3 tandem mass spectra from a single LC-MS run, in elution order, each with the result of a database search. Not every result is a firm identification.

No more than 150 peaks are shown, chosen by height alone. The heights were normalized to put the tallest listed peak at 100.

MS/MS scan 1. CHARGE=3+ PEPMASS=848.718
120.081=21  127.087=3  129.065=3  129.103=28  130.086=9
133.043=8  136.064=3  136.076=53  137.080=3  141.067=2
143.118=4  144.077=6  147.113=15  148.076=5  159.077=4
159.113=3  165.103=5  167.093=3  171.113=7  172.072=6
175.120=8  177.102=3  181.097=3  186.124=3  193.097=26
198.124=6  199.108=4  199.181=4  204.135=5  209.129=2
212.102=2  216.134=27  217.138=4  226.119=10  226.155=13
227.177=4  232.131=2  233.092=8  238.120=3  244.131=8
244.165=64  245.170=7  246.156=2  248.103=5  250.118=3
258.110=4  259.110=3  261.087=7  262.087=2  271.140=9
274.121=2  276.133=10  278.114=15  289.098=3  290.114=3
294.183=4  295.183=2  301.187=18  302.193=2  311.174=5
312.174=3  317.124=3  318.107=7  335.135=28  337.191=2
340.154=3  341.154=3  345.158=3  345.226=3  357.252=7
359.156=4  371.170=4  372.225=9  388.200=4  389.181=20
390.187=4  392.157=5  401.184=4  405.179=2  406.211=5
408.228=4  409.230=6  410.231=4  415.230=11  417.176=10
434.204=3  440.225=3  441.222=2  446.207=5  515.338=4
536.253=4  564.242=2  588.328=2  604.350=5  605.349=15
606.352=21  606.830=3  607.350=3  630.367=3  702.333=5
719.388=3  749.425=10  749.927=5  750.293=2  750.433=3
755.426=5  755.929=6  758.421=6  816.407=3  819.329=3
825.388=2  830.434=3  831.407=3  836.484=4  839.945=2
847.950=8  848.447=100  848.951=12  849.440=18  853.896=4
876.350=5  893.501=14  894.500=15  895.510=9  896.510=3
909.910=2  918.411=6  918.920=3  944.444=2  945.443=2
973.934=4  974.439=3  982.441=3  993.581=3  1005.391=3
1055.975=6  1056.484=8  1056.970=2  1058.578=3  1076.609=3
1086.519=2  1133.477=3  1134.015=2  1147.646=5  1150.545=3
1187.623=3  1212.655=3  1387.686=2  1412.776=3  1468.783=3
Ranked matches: {"YNGVFQEC(cam)C(cam)QAED(cam)KGAC(cam)LLPK": 0.55, "YNGVFQEC(cam)C(cam)QAEDK(cam)GAC(cam)LLPK": 0.15, "other": 0.30}
Assigned peaks (first sequence): 147.113 -> y1, 244.165 -> y2, 357.252 -> y3, 630.367 -> y5, 758.421 -> y7, 1058.578 -> y9, 1187.623 -> y10, 853.896 -> y14++, 918.411 -> y15++, 982.441 -> y16++, 1055.975 -> y17++, 1134.015 -> y19++, 278.114 -> b2, 335.135 -> b3, 434.204 -> b4, 129.103 -> y1-H2O, 130.086 -> y1-NH3, 226.155 -> y2-H2O, 909.910 -> y15-NH3++, 973.934 -> y16-NH3++, 261.087 -> b2-NH3, 317.124 -> b3-H2O, 318.107 -> b3-NH3, 417.176 -> b4-NH3, 564.242 -> b5-NH3, 250.118 -> a2, 406.211 -> a4, 271.140 -> int(NGV), 289.098 -> int(GAC(cam)), 345.158 -> int(AC(cam)L), 405.179 -> int(FQE), 120.081 -> immonium F, 133.043 -> immonium C(cam), 136.076 -> immonium Y, 137.080 -> immonium Y M+1, 245.170 -> y2 M+1, 918.920 -> y15++ M+1, 974.439 -> y16-NH3++ M+1, 1056.484 -> y17++ M+1

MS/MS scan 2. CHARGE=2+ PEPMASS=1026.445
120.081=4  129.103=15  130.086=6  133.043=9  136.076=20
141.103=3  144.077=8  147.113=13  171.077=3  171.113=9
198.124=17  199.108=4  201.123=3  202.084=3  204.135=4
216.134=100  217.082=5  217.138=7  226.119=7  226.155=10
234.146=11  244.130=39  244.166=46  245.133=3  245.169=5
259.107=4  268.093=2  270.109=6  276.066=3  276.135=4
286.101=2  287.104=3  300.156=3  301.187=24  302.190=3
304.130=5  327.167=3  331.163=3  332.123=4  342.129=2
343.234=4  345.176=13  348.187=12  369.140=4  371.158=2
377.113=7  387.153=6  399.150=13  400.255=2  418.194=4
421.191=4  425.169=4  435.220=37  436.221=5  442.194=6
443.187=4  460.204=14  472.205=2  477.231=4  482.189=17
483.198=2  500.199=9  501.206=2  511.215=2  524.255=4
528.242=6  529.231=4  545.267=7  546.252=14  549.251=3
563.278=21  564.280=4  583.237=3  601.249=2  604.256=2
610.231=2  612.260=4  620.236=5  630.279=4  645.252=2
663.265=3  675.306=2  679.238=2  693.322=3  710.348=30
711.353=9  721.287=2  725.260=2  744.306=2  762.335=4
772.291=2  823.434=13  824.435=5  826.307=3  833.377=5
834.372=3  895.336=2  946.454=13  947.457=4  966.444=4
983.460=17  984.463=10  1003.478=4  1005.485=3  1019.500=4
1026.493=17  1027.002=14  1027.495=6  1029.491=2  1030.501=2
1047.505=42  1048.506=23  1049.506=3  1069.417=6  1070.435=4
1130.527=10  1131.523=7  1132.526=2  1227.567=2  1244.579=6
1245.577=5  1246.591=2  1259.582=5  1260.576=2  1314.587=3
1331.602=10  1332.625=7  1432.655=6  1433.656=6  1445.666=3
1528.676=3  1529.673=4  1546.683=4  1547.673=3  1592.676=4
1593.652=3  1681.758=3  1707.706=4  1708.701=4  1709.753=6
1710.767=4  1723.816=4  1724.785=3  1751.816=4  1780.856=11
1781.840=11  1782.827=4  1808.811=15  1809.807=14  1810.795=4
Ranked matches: {"(cam)-SVTDC(cam)TSNFC(cam)LFQSNSK": 0.70, "other": 0.30}
Assigned peaks: 147.113 -> y1, 234.146 -> y2, 348.187 -> y3, 435.220 -> y4, 563.278 -> y5, 710.348 -> y6, 823.434 -> y7, 983.460 -> y8, 1130.527 -> y9, 1244.579 -> y10, 1331.602 -> y11, 1432.655 -> y12, 1592.676 -> y13, 1707.706 -> y14, 244.130 -> b2, 345.176 -> b3, 460.204 -> b4, 620.236 -> b5, 721.287 -> b6, 1069.417 -> b9, 129.103 -> y1-H2O, 130.086 -> y1-NH3, 331.163 -> y3-NH3, 418.194 -> y4-NH3, 545.267 -> y5-H2O, 546.252 -> y5-NH3, 693.322 -> y6-NH3, 966.444 -> y8-NH3, 1314.587 -> y11-NH3, 226.119 -> b2-H2O, 327.167 -> b3-H2O, 442.194 -> b4-H2O, 216.134 -> a2, 201.123 -> int(VT), 202.084 -> int(SN), 217.082 -> int(TD), 276.066 -> int(DC(cam)), 276.135 -> int(FQ), 377.113 -> int(TDC(cam)), 421.191 -> int(FC(cam)L), 549.251 -> int(C(cam)LFQ), 120.081 -> immonium F, 133.043 -> immonium C(cam), 217.138 -> a2 M+1, 245.133 -> b2 M+1, 436.221 -> y4 M+1, 564.280 -> y5 M+1, 711.353 -> y6 M+1, 824.435 -> y7 M+1, 984.463 -> y8 M+1, 1131.523 -> y9 M+1, 1132.526 -> y9 M+2, 1245.577 -> y10 M+1, 1246.591 -> y10 M+2, 1433.656 -> y12 M+1, 1708.701 -> y14 M+1

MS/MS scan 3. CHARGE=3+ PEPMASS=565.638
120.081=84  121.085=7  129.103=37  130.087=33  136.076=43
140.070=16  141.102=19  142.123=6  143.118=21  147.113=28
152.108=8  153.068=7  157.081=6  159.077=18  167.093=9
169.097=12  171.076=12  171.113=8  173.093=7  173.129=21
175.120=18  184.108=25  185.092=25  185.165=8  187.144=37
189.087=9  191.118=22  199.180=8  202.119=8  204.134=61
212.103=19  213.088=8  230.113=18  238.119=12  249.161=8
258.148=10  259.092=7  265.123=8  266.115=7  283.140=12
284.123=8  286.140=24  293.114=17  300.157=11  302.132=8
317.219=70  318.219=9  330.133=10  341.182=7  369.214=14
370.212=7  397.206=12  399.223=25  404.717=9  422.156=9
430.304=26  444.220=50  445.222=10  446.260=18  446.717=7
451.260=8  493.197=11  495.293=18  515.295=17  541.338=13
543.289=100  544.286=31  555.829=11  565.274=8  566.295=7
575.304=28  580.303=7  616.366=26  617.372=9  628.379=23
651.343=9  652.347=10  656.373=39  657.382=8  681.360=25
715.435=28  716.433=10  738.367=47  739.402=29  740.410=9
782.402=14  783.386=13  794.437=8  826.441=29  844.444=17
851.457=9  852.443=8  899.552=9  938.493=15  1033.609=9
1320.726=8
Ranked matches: {"(cam)-RTEVLTSLYEEAVK": 0.40, "RTE(cam)VLTSLYEEAVK": 0.30, "other": 0.30}
Assigned peaks (first sequence): 147.113 -> y1, 317.219 -> y3, 446.260 -> y4, 575.304 -> y5, 738.367 -> y6, 851.457 -> y7, 444.220 -> b3, 543.289 -> b4, 656.373 -> b5, 129.103 -> y1-H2O, 130.087 -> y1-NH3, 370.212 -> b6-H2O++, 826.441 -> b7-H2O, 515.295 -> a4, 628.379 -> a5, 300.157 -> int(EAV), 330.133 -> int(EEA), 422.156 -> int(YEE), 136.076 -> immonium Y, 318.219 -> y3 M+1, 445.222 -> b3 M+1, 657.382 -> b5 M+1

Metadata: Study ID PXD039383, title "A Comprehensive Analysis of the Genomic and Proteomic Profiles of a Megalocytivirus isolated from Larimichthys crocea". Origin (species): Megalocytivirus sp. Genome sequencing and label-free proteomics of a megalocytivirus strain isolated from large yellow croaker, aimed at cataloguing the viral proteins. One run analyses the supernatant of virus-infected MFF-1 cells and one analyses sucrose-gradient purified virions. Conditions of this sample: strain: FD201807; material: supernatant of virus-infected cells; genome: OQ475017. Proteins were cut into peptides with trypsin. Spectra from Q Exactive HF, fragmentation method HCD.